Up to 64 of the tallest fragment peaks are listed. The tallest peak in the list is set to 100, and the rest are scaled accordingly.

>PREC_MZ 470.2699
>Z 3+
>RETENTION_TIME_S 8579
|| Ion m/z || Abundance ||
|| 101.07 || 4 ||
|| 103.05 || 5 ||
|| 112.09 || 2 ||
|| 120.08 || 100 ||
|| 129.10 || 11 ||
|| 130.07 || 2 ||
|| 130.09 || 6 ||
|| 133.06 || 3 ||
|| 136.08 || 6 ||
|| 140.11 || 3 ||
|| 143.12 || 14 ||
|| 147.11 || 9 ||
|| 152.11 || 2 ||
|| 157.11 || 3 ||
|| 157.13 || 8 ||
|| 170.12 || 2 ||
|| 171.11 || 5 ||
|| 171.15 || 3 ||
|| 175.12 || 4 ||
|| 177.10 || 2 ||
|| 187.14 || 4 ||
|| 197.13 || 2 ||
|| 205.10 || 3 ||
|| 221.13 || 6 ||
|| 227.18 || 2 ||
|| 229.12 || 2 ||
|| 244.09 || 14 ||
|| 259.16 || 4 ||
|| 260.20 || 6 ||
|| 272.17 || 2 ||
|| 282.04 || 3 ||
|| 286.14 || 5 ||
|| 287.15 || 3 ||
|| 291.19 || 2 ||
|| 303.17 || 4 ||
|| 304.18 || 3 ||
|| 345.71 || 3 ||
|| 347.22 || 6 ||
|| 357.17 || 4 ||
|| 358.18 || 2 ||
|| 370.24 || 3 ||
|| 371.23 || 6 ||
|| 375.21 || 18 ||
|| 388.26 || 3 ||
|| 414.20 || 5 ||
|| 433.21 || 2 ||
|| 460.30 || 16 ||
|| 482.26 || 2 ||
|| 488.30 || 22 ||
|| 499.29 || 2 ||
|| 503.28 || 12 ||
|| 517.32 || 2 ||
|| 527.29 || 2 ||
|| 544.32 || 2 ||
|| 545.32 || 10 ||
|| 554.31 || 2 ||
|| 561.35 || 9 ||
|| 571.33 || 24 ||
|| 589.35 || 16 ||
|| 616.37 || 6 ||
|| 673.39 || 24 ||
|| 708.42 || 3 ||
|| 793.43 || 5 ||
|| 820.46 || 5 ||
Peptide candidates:
* RFALTFGLDQLK | about even
* RFALTFGLDQIK | about even
Interpreted peaks for the first candidate: [(147.11, "y1"), (260.20, "y2"), (388.26, "y3"), (503.28, "y4"), (616.37, "y5"), (673.39, "y6"), (820.46, "y7"), (304.18, "b2"), (375.21, "b3"), (488.30, "b4"), (589.35, "b5"), (793.43, "b7"), (129.10, "y1-H2O"), (130.09, "y1-NH3"), (370.24, "y3-H2O"), (371.23, "y3-NH3"), (287.15, "b2-NH3"), (358.18, "b3-NH3"), (571.33, "b5-H2O"), (347.22, "a3"), (460.30, "a4"), (561.35, "a5"), (143.12, "internal GL-CO"), (171.11, "internal GL"), (177.10, "internal FG-CO"), (205.10, "internal FG"), (229.12, "internal LD"), (244.09, "internal DQ"), (286.14, "internal GLD"), (357.17, "internal LDQ"), (414.20, "internal GLDQ"), (433.21, "internal FGLD"), (101.07, "imm(Q)"), (112.09, "imm(R-NH3)"), (120.08, "imm(F)")]

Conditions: organism=Homo sapiens. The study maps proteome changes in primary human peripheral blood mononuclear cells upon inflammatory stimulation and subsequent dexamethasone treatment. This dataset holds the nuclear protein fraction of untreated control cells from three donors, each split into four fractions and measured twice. The sample: material: peripheral blood mononuclear cells; treatment: untreated control; extract: nuclear proteins; method: Q Exactive LC-MS/MS. Digest: trypsin. Fragmented by HCD.